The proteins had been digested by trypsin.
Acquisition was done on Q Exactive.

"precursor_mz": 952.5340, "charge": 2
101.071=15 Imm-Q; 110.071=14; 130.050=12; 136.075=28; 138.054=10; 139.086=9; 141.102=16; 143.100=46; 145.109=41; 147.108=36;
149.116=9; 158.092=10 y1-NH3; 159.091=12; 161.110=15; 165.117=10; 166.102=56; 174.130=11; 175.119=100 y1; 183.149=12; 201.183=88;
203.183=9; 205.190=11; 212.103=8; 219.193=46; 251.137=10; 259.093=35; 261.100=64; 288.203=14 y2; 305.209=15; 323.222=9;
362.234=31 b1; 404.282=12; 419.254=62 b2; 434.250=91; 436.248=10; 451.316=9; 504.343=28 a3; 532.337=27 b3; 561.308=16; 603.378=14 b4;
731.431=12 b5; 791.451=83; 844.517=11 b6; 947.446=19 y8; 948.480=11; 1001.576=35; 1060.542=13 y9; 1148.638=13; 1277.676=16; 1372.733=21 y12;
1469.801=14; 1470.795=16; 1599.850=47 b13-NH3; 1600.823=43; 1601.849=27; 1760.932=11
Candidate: [+304.2054]-GGIAQIIAAQEEMLR [0.99]
Precursor mass error: +1.6 ppm | Matched intensity: 29% | Backbone bonds with an ion: 9 of 14 | Observed mass: 1903.053 Da | Residues the ladder does not order: A8-M13